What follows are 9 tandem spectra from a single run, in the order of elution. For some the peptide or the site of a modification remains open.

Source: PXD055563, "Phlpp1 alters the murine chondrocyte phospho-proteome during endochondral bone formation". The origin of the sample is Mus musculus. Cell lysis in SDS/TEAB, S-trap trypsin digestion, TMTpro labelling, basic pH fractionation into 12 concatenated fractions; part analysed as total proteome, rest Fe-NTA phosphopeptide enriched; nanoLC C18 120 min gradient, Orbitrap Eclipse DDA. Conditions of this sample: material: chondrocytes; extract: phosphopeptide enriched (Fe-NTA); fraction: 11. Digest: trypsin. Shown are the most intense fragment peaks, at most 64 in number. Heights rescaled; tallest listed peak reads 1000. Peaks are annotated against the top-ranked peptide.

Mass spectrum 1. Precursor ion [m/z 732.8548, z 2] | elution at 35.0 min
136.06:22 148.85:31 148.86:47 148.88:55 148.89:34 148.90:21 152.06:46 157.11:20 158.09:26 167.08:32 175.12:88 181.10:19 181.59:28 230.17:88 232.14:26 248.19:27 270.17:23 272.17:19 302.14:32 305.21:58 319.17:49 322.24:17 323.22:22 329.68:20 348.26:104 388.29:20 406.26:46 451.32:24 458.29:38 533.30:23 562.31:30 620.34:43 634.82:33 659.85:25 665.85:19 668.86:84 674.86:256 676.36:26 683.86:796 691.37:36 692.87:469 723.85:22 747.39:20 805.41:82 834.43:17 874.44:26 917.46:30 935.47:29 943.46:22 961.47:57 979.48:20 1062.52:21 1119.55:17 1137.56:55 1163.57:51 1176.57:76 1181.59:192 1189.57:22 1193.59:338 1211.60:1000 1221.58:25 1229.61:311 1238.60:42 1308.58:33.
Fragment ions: y1 at 175.12 | y2 at 232.14 | y3 at 319.17 | y5 at 533.30 | y6 at 620.34 | y7 at 691.37 | y8 at 805.41 | b1 at 406.26 | y1-H2O at 157.11 | y1-NH3 at 158.09 | y3-NH3 at 302.14 | y9-H3PO4 at 874.44 | y10-H3PO4 at 961.47 | b3-H3PO4 at 562.31 | b4-H3PO4 at 676.36 | b5-H3PO4 at 747.39 | b6-H3PO4 at 834.43 | b7-H3PO4 at 935.47 | parent-H3PO4++ at 683.86 | parent-H2O++ at 723.85 | intact tag at 305.21
Best candidate: (+304.21)-TSS(+79.97)NASTISGR [fair] or (+304.21)-TS(+79.97)SNASTISGR [speculative]
Localization is not certain.
Species: Mus musculus; Observed mass: 1463.695 Da

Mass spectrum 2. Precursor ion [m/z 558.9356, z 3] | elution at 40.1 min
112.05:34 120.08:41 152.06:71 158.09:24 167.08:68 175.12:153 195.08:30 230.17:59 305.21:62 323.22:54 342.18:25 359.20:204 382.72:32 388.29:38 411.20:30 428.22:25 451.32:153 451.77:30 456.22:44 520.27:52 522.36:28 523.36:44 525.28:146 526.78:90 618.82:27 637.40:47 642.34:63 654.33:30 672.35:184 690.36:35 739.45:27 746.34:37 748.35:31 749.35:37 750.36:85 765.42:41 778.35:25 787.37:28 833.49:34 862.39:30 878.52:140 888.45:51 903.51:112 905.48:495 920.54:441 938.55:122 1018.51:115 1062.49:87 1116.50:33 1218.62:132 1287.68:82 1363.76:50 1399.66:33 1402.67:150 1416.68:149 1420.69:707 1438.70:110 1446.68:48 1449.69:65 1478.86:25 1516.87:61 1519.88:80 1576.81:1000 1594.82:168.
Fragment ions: y1 at 175.12 | y3 at 359.20 | b5 at 905.48 | b6++ at 526.78 | y1-NH3 at 158.09 | y3-NH3 at 342.18 | y4-H3PO4 at 428.22 | y5-H3PO4 at 525.28 | y6-H3PO4 at 672.35 | y7-H3PO4 at 787.37 | y10-H3PO4 at 1116.50 | b5-NH3 at 888.45 | b8-H3PO4 at 1218.62 | immonium F at 120.08 | intact tag at 305.21
Best candidate: (+304.21)-RQNSDFPS(+79.97)PSR [firm]
Molecular formula: C61[13C]7H109N20[15N]2O25P; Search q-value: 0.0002; Species: Mus musculus; Observed mass: 1673.785 Da

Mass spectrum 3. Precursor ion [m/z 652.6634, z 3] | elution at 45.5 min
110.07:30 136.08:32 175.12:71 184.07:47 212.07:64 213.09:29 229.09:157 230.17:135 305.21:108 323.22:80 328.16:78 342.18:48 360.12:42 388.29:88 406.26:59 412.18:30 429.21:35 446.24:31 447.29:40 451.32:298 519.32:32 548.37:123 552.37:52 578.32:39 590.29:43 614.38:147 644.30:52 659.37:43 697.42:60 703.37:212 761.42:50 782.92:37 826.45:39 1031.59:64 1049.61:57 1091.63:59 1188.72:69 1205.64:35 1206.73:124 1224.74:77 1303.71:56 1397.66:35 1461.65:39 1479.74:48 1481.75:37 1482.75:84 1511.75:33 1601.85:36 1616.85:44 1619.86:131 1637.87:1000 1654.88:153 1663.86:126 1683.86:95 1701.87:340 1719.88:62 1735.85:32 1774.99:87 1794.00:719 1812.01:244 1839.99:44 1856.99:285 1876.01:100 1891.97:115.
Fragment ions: y1 at 175.12 | y4 at 446.24 | y6 at 590.29 | y7 at 703.37 | y3-NH3 at 342.18 | y4-NH3 at 429.21 | b3-H3PO4++ at 447.29 | b5-H3PO4++ at 578.32 | b11-H3PO4 at 1683.86 | intact tag at 305.21
Best candidate: (+304.21)-SK(+304.21)S(+79.97)M(+15.99)DLGSSPSR [tentative] or (+304.21)-S(+79.97)K(+304.21)SM(+15.99)DLGSSPSR [speculative]
Localization is not certain.
Species: Mus musculus; Observed mass: 1954.968 Da

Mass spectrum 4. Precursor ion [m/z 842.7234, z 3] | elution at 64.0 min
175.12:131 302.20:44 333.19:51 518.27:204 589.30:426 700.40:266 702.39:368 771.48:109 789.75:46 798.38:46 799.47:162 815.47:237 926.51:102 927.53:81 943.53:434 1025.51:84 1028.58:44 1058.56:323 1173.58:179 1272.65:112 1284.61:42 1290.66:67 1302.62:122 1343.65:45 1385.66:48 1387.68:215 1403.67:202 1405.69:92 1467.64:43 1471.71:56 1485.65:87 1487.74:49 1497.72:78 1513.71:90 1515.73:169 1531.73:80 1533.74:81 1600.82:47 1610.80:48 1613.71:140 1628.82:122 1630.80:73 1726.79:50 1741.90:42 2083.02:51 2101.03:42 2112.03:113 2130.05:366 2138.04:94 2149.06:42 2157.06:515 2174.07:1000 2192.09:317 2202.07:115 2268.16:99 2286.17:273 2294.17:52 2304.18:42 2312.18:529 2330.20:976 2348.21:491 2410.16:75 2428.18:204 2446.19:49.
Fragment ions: y1 at 175.12 | y3 at 333.19 | y5 at 518.27 | y6 at 589.30 | y7 at 702.39 | y8 at 815.47 | y9 at 943.53 | y10 at 1058.56 | y11 at 1173.58 | y12 at 1302.62 | y13 at 1403.67 | y14 at 1531.73 | y15 at 1630.80 | y9-NH3 at 926.51 | y12-H2O at 1284.61 | y13-H2O at 1385.66 | y14-H2O at 1513.71 | b4-H3PO4 at 798.38 | b6-H3PO4 at 1025.51 | b10-H3PO4 at 1485.65 | b11-H3PO4 at 1613.71 | b12-H3PO4 at 1726.79
Best candidate: (+304.21)-S(+79.97)RTS(+79.97)VQTEDDQLIAGQSAR [tentative] or (+304.21)-S(+79.97)RT(+79.97)SVQTEDDQLIAGQSAR [speculative] or (+304.21)-SRT(+79.97)S(+79.97)VQTEDDQLIAGQSAR [speculative]
Localization is not certain.
Observed mass: 2525.148 Da

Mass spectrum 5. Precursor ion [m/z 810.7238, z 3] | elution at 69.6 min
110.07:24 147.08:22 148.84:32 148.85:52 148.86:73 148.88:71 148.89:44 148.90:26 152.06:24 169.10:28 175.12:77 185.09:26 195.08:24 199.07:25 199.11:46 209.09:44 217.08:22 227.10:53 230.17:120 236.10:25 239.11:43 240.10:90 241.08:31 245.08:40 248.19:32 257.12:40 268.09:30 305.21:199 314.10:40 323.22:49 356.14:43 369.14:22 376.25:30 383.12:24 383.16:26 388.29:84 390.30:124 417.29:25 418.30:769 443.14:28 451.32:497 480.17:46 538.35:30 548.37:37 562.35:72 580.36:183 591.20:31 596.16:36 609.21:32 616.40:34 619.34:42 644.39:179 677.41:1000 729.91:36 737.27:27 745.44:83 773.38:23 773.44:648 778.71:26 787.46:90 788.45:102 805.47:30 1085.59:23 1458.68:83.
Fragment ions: y1 at 451.32 | y2 at 580.36 | y3 at 677.41 | y4 at 805.47 | b1 at 418.30 | b3 at 644.39 | b4 at 773.44 | y2-H2O at 562.35 | y4-H2O at 787.46 | y4-NH3 at 788.45 | a1 at 390.30 | a3 at 616.40 | a4 at 745.44 | internal PS at 185.09 | internal PE-CO at 199.11 | internal PE-H2O at 209.09 | internal ED-CO at 217.08 | internal PE at 227.10 | internal ED at 245.08 | internal QQ at 257.12 | internal PEE at 356.14 | internal PSS(+79.97)ED at 596.16 | intact tag at 305.21
Best candidate: (+304.21)-LPEEPSS(+79.97)EDEQQPEK(+304.21) [tentative] or (+304.21)-LPEEPS(+79.97)SEDEQQPEK(+304.21) [tentative]
Localization is not certain.
Species: Mus musculus; Observed mass: 2429.150 Da

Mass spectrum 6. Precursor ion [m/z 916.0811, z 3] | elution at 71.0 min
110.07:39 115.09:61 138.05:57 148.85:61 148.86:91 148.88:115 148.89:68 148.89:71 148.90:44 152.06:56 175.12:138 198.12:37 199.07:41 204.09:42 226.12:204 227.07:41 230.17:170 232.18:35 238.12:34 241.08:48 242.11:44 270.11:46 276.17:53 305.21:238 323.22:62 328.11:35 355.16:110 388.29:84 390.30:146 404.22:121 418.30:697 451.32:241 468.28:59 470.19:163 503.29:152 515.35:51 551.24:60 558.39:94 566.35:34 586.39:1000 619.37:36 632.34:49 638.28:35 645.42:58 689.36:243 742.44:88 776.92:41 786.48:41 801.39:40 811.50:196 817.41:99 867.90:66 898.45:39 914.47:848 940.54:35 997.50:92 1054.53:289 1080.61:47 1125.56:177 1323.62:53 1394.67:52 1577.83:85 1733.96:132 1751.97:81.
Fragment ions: y1 at 175.12 | y2 at 276.17 | y3 at 404.22 | y4 at 503.29 | y5 at 632.34 | y6 at 689.36 | y7 at 817.41 | y8 at 914.47 | b1 at 418.30 | b2 at 515.35 | b3 at 586.39 | b5 at 811.50 | b6 at 940.54 | y9-H3PO4 at 997.50 | y10-H3PO4 at 1054.53 | y11-H3PO4 at 1125.56 | a1 at 390.30 | a3 at 558.39 | internal PQ-CO at 198.12 | internal PQ at 226.12 | internal PQE at 355.16 | internal PQED at 470.19 | internal PAPQED at 638.28 | intact tag at 305.21
Best candidate: (+304.21)-LPAPQEDT(+79.97)ASEAGT(+79.97)PQGEVQTR [fair] or (+304.21)-LPAPQEDTAS(+79.97)EAGT(+79.97)PQGEVQTR [speculative]
Localization is not certain.
Species: Mus musculus; Observed mass: 2745.221 Da

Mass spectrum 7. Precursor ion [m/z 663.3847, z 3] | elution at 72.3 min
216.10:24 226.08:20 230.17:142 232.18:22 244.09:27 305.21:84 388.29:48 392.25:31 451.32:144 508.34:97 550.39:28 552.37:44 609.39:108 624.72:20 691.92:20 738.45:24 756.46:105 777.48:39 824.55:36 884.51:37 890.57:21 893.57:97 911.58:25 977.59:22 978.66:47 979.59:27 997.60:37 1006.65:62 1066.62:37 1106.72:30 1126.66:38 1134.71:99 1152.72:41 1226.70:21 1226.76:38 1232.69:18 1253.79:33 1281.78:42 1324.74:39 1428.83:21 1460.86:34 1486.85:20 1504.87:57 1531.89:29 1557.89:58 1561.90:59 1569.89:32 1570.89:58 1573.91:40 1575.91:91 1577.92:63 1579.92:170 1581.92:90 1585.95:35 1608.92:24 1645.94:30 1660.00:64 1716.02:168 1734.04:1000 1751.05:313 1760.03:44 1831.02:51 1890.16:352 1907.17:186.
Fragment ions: y1 at 451.32 | y2 at 508.34 | y3 at 609.39 | y4 at 756.46 | y5 at 884.51 | y6 at 997.60 | b1 at 392.25 | b2 at 824.55 | b5 at 1232.69 | y4-H2O at 738.45 | y6-H2O at 979.59 | y7-H3PO4 at 1066.62 | b3-H3PO4 at 893.57 | b4-H3PO4 at 1006.65 | b5-H3PO4 at 1134.71 | b6-H3PO4 at 1281.78 | b7-H3PO4++ at 691.92 | intact tag at 305.21
Best candidate: (+304.21)-SK(+304.21)S(+79.97)LQFTGK(+304.21) [firm]
Molecular formula: C68[13C]21H150N15[15N]6O26P; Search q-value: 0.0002; Species: Mus musculus; Observed mass: 1987.132 Da

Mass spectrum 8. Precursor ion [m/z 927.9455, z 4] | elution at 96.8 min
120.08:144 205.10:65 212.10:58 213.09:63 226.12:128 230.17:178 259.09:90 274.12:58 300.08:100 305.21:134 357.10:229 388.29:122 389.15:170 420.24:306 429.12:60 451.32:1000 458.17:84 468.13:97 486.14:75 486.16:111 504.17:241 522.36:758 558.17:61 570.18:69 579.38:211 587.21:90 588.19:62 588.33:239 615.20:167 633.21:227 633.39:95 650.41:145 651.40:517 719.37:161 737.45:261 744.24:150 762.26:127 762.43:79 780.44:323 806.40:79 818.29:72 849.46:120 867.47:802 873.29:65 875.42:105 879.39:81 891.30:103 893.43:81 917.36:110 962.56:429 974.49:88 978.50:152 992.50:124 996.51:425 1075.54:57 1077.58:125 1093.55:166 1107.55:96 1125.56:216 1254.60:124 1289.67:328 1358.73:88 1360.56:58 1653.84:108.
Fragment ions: y1 at 451.32 | y2 at 579.38 | y3 at 650.41 | y4 at 737.45 | y6 at 962.56 | y7 at 1077.58 | b1 at 420.24 | b3 at 588.33 | b4 at 719.37 | b5 at 806.40 | b6 at 893.43 | b7 at 992.50 | b8 at 1093.55 | y3-NH3 at 633.39 | b6-H2O at 875.42 | b7-H2O at 974.49 | b8-H2O at 1075.54 | b10-H3PO4 at 1289.67 | intact tag at 305.21
Best candidate: (+304.21)-DPAMSSVTLT(+79.97)PPTS(+79.97)PEEVQTVDPQSAQK(+304.21) [fair] or (+304.21)-DPAMSSVTLT(+79.97)PPT(+79.97)SPEEVQTVDPQSAQK(+304.21) [speculative] or (+304.21)-DPAMSSVTLTPPT(+79.97)S(+79.97)PEEVQTVDPQSAQK(+304.21) [speculative] or (+304.21)-DPAMSSVTLT(+79.97)PPTSPEEVQT(+79.97)VDPQSAQK(+304.21) [speculative]
Localization is not certain.
Species: Mus musculus; Observed mass: 3707.753 Da

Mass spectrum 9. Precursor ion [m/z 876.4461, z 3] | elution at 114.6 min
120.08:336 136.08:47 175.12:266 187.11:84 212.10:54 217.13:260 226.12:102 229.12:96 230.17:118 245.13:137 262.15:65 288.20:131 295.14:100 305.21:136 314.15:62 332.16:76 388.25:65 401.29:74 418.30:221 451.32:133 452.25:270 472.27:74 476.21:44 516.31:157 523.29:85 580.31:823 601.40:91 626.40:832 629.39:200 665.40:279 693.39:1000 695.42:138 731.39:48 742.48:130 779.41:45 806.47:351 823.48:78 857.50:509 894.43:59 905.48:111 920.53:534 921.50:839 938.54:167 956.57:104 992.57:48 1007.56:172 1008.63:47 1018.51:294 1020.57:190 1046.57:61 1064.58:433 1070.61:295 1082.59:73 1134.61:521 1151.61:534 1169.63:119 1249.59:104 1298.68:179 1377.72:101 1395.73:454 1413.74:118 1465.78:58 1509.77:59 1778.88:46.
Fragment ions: y1 at 175.12 | y2 at 288.20 | y3 at 401.29 | y5 at 626.40 | y8 at 1018.51 | y11 at 1249.59 | b1 at 452.25 | b2 at 523.29 | b3 at 580.31 | b4 at 693.39 | b5 at 806.47 | b6 at 921.50 | b7 at 1020.57 | b8 at 1134.61 | y6-H3PO4 at 695.42 | y7-H3PO4 at 823.48 | y8-H3PO4 at 920.53 | y9-H3PO4 at 1007.56 | y10-H3PO4 at 1064.58 | y11-H3PO4 at 1151.61 | y12-H3PO4 at 1298.68 | y13-H3PO4 at 1395.73 | y14-H3PO4 at 1509.77 | b3-CH4SO at 516.31 | b4-CH4SO at 629.39 | b5-CH4SO at 742.48 | b6-CH4SO at 857.50 | b7-CH4SO at 956.57 | b8-CH4SO at 1070.61 | a4 at 665.40 | a7 at 992.57 | internal NP at 212.10 | internal PF-CO at 217.13 | internal PQ at 226.12 | internal LD at 229.12 | internal PF at 245.13 | internal PFS-H2O at 314.15 | internal PFS at 332.16 | internal PFSGS at 476.21 | immonium F at 120.08 | intact tag at 305.21
Best candidate: (+304.21)-M(+15.99)AGILDVNPFSGSPQS(+79.97)PQLIR [firm]
Molecular formula: C106[13C]7H185N28[15N]2O37PS; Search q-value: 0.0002; Species: Mus musculus; Observed mass: 2626.316 Da